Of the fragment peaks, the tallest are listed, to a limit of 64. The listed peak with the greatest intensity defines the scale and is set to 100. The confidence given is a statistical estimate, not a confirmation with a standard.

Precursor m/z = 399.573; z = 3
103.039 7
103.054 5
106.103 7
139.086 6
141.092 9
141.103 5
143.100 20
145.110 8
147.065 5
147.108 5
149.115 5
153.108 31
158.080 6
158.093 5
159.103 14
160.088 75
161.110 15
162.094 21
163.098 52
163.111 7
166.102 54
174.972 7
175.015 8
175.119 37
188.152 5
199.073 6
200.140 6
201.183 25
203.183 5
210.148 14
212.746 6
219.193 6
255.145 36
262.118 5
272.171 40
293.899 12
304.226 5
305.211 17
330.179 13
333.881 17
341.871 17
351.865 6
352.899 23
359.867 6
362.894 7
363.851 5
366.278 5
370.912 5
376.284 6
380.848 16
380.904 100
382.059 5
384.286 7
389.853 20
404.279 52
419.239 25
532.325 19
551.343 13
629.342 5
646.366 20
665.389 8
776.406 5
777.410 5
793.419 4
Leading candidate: [iTRAQ8plex]-VFNLFPR
Estimated confidence: 99%
Not ruled out: none found
Mods: an iTRAQ 8-plex tag on the N-terminus
Explained intensity: 28%
Backbone bonds with an ion: 6 of 6
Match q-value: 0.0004
Organism: Acanthochromis polyacanthus
Residues whose order the peaks leave open: none
Ions assigned:
* 158.093 = y1-NH3
* 175.119 = y1
* 255.145 = y2-NH3
* 272.171 = y2
* 305.211 = whole tag
* 376.284 = a1
* 404.279 = b1
* 419.239 = y3
* 532.325 = y4
* 551.343 = b2
* 629.342 = y5-NH3
* 646.366 = y5
* 665.389 = b3
* 776.406 = y6-NH3

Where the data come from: Sample source (organism): Acanthochromis polyacanthus. The study examines how elevated CO2 (short-term, long-term developmental and inter-generational exposure) affects the brain proteome of 5-week-old juvenile spiny damselfish whose parents were either behaviourally sensitive or tolerant to elevated CO2. Pools of three brains per treatment and parental phenotype were labelled with iTRAQ 8-plex, giving two experiments (two family lines) each mixing four CO2 treatments for two parental phenotypes. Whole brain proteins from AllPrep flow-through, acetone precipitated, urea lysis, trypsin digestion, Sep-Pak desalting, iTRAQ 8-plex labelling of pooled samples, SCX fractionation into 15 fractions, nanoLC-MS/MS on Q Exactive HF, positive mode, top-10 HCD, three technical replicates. Recorded for this sample: material: whole brain; time: juvenile, 5 weeks old; extract: protein, tryptic peptides, SCX fractionated; mixed channels: control and elevated CO2 (short-term, long-term, inter-generational) for sensitive and tolerant parental phenotypes. Protease: trypsin. Run on Q Exactive HF.